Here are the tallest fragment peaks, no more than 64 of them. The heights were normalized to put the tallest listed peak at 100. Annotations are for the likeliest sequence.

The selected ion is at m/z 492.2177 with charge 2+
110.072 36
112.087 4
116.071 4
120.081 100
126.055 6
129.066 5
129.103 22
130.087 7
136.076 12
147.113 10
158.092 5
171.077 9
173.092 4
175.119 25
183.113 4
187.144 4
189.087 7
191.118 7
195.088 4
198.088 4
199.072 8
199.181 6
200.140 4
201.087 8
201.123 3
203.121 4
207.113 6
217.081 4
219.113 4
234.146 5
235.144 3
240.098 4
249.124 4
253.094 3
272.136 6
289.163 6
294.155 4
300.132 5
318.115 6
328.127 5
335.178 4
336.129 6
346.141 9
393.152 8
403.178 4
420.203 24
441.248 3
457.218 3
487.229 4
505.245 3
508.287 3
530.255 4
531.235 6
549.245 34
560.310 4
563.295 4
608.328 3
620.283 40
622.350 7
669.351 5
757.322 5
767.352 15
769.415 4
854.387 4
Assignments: 175.119 -> y_1+, 289.163 -> y_2+, 420.203 -> y_3+, 549.245 -> y_4+, 620.283 -> y_5+, 767.352 -> y_6+, 854.387 -> y_7+, 217.081 -> b_2+, 158.092 -> y_1-NH3+, 272.136 -> y_2-NH3+, 403.178 -> y_3-NH3+, 531.235 -> y_4-H2O+, 199.072 -> b_2-H2O+, 346.141 -> b_3-H2O+, 189.087 -> a_2+, 173.092 -> internal AE-CO, 191.118 -> internal FA-CO, 201.087 -> internal AE, 219.113 -> internal FA, 112.087 -> immonium R-NH3, 120.081 -> immonium F
Plausible peptides:
1. ESFAEMNR (confidence 99%)
PTMs: none
Protein match: Cytochrome c oxidase subunit 4 isoform 1, mitochondrial (COX4I1, P13073)
Precursor neutral mass: 982.421 Da
Order taken from the database: none

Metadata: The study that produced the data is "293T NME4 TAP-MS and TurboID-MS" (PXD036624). Taxonomy: Homo sapiens. Sample conditions: strain: HEK293T; material: cells; treatment: bait: NME4. Protein cleavage by trypsin. Spectra from Q Exactive HF, fragmentation method HCD.